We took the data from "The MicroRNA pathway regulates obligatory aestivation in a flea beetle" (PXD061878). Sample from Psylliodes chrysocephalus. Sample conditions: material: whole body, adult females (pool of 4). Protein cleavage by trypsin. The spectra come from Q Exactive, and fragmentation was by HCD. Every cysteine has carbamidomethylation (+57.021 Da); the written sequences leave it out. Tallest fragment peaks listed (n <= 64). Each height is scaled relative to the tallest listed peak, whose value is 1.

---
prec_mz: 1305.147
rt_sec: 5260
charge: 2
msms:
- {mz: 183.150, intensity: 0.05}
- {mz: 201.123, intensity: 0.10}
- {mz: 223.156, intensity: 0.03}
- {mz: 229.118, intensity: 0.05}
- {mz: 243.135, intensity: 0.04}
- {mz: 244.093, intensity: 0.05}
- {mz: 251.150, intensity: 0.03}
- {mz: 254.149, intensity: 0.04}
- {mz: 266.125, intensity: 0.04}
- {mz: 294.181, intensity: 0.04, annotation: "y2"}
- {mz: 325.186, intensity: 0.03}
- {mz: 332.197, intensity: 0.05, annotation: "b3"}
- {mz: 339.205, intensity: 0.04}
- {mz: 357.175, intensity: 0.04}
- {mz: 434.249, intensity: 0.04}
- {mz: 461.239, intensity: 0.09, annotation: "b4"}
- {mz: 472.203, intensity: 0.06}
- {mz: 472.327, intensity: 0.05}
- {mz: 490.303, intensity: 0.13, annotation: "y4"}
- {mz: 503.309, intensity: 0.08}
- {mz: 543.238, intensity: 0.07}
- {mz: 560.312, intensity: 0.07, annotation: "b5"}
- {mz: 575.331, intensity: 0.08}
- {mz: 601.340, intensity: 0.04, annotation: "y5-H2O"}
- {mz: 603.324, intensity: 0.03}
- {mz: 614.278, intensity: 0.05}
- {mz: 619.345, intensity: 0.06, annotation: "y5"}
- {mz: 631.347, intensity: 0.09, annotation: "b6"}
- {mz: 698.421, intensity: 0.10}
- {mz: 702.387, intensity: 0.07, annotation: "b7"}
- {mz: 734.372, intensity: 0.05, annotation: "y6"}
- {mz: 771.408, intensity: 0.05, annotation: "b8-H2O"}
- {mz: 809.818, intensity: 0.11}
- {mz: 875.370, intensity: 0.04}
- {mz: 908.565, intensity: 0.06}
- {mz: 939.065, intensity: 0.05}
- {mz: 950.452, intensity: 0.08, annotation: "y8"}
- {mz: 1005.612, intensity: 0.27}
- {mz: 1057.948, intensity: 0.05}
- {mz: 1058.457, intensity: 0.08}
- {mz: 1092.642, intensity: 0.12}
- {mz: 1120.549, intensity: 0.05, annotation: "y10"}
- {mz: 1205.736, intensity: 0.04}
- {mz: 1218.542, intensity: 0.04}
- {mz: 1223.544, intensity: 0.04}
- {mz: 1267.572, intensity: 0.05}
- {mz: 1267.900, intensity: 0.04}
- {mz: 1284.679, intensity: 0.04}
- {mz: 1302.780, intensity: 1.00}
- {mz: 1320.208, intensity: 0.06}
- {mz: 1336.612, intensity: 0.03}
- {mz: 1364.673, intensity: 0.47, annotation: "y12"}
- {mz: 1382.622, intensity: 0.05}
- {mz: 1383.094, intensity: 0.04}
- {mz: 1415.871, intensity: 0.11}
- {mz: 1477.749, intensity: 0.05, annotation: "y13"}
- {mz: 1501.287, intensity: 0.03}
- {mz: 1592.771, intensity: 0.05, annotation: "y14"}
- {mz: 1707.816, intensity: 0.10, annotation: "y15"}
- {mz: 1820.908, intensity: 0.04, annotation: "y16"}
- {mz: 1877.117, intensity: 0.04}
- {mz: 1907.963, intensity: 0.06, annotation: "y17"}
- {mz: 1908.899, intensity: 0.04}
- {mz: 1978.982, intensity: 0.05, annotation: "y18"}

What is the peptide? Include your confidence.
  AFLEVAASIDDIPFGITDDEPVFK	very likely, 90%

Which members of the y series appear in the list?
y2, y4, y5, y6, y8, y10, y12, y13, y14, y15, y16, y17 and y18.